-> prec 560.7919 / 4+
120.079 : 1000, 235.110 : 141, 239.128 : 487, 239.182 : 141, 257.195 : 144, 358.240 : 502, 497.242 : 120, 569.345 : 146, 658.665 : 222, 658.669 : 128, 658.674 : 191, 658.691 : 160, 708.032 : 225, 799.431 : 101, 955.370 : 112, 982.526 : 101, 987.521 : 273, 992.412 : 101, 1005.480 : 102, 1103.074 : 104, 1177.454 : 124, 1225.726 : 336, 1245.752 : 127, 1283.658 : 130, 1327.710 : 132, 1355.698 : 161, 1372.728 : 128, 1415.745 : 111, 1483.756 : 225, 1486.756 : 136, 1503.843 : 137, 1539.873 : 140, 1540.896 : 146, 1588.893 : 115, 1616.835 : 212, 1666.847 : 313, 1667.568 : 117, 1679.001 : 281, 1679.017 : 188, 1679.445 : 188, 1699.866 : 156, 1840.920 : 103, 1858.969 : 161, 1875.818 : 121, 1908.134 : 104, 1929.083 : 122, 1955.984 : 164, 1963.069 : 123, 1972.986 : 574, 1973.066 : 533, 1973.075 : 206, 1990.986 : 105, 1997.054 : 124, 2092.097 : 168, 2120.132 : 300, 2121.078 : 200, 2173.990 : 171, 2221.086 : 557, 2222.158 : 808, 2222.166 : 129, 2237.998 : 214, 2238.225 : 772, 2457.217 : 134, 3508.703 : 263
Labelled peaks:
239.128 → b4²⁺
982.526 → b8
1225.726 → b10 +KD
1372.728 → b11 +F
1503.843 → b12 +M
1616.835 → b13 +I
1858.969 → b16 +QGG
987.521 → b17²⁺ +D
658.674 → b17³⁺
2121.078 → b18 +F
1355.698 → b11-NH3
1486.756 → b12-NH3
1840.920 → b16-H2O
1955.984 → b17-H2O
1588.893 → a13
120.079 → immonium F
Peptide: NSKFHRVIKDFMIQGGDFT, 0.98
Molecular formula: C101H154N28O28S
Theoretical neutral mass: 2239.1208 Da
Bonds covered: 9 of 18
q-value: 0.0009
Organism: Homo sapiens
Neutral mass: 2239.138 Da
Order not shown by the fragments: N1-F4, H5-I8, K9-D10, Q14-G16

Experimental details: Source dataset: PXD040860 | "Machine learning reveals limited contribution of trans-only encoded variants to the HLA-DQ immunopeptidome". Species sampled: Homo sapiens. Conditions of this sample: run type: fraction series; strain: IHW09063; material: HLA-homozygous B lymphoblastoid cells; medium: RPMI with 15% fetal bovine serum and sodium pyruvate; extract: HLA-DQ-bound peptides (SPVL3 antibody affinity eluate); fraction: RP-HPLC fraction 23. Take into account that no protease digestion was applied to these peptides. Data acquired on TripleTOF 5600.